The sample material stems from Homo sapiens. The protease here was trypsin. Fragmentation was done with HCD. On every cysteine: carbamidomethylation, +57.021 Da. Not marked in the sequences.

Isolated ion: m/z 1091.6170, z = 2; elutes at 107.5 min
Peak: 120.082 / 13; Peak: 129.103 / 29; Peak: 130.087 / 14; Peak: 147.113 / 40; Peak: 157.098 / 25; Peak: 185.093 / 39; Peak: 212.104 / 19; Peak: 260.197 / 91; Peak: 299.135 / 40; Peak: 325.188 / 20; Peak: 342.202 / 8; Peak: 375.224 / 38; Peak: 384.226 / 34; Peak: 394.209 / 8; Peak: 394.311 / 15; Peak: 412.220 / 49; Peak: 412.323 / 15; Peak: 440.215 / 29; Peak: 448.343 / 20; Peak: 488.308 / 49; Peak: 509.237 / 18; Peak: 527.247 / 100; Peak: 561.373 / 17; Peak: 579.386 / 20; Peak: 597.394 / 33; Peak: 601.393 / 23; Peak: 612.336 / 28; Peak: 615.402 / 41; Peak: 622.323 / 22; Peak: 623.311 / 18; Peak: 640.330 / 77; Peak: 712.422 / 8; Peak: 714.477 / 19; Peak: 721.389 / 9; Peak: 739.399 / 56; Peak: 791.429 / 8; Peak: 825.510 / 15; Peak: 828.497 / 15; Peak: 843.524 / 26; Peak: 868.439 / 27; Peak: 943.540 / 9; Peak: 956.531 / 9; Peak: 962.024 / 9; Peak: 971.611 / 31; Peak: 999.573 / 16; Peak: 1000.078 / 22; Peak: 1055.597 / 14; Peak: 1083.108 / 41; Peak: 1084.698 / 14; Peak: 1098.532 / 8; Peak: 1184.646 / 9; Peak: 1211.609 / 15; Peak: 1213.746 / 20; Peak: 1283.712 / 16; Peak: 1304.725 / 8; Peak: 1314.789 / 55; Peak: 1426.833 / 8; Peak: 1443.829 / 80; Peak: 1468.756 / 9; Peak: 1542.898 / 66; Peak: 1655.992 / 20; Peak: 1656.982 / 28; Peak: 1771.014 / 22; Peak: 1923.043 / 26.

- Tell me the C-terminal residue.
  That is lysine (K).

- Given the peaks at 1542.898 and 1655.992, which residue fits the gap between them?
  The gap equals 113.094 and corresponds to leucine or isoleucine (L/I), which has a residue mass of 113.084.

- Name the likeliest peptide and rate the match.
  SPNLDLVETEIKELILDIK
Estimated confidence: 0.99

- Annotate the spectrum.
  b(5) 527.247
y(2) 260.197
y(12) 1443.829
b(6) 640.330
y(13) 1542.898
b(7) 739.399
y(11) 1314.789
y(4) 488.308
b(4) 412.220
prec-NH3++ 1083.108
y(1) 147.113
b(3) 299.135
b(2) 185.093
y(3) 375.224
a(4) 384.226
y(8) 971.611
internal PNLD 440.215
y(1)-H2O 129.103
a(6) 612.336
y(14) M+1 1656.982
b(8) 868.439
b(17) 1923.043
y(7) 843.524
a(2) 157.098
y(5) 601.393
b(6)-H2O 622.323
y(15) 1771.014
y(17)++ M+1 1000.078
internal PNL 325.188
y(14) 1655.992
y(10) 1213.746
internal PN 212.104
y(6) 714.477
b(5)-H2O 509.237
y(17)++ 999.573
y(7)-H2O 825.510
y(14)++ 828.497
b(11) 1211.609
y(9) 1084.698
y(1)-NH3 130.087
b(7)-H2O 721.389
b(17)++ 962.024
b(13) 1468.756
b(10) 1098.532
b(4)-H2O 394.209
b(14)++ 791.429
internal LDL 342.202

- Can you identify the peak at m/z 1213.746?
  What appears at m/z 1213.746 is y(10), namely the last 10 residues (EIKELILDIK), charge 1+.

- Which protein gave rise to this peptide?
  Rab3 GTPase-activating protein non-catalytic subunit (RAB3GAP2, Q9H2M9), residues 568 to 586.

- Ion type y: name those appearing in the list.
  y1, y2, y3, y4, y5, y6, y7, y8, y9, y10, y11, y12, y13, y14, y15 and y17.